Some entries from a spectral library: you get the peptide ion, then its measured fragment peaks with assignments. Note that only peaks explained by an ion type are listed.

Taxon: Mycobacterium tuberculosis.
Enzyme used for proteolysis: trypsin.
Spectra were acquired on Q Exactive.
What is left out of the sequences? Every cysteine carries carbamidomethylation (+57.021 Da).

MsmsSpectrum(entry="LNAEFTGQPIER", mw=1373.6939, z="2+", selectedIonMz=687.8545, mz=[1147.548,1076.530,947.488,800.418,699.382,514.291,299.167,228.132,186.087,175.118], rel_int=[27,45,100,62,58,53,28,72,27,43], ann=["y10","y9","y8","y7","y6","y4","b3","b2","NA internal","y1"])
Est. probability: 0.99

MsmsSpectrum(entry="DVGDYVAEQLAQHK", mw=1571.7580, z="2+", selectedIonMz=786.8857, mz=[1023.546,924.497,483.263,387.155,336.120,284.173,215.101,187.108,147.113,136.075,130.086,129.102,110.072], rel_int=[35,62,34,33,26,40,45,100,37,76,26,56,76], ann=["y9","y8","y4","b4","GDY internal","y2","b2","a2","y1","Imm-Y","y1-NH3","y1-H2O","Imm-H"])
Est. probability: 0.99